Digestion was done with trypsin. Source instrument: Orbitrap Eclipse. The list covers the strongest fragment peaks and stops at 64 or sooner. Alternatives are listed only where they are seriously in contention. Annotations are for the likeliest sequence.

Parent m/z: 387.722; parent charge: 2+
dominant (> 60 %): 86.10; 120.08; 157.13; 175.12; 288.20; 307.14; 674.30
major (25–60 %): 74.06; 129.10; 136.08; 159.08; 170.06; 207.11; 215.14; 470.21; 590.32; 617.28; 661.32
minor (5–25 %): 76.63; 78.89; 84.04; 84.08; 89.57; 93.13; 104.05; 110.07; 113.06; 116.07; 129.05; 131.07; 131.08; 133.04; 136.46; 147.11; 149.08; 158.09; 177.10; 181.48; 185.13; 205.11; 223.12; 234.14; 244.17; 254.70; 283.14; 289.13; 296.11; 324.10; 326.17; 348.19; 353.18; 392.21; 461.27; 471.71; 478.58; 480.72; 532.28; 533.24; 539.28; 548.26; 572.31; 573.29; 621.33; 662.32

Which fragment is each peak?
147.11,y1
234.14,y2
348.19,y3
461.27,y4
590.32,y5
185.13,b2
129.10,y1-H2O
572.31,y5-H2O
573.29,y5-NH3
157.13,a2
84.04,imm(E-H2O)
84.08,imm(K-NH3)
86.10,imm(L/I)

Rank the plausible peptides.
ALELNSK
Assignment confidence: confident, 98%

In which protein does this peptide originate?
RNA polymerase-associated protein CTR9 homolog (CTR9, Q6PD62), residues 224 to 230.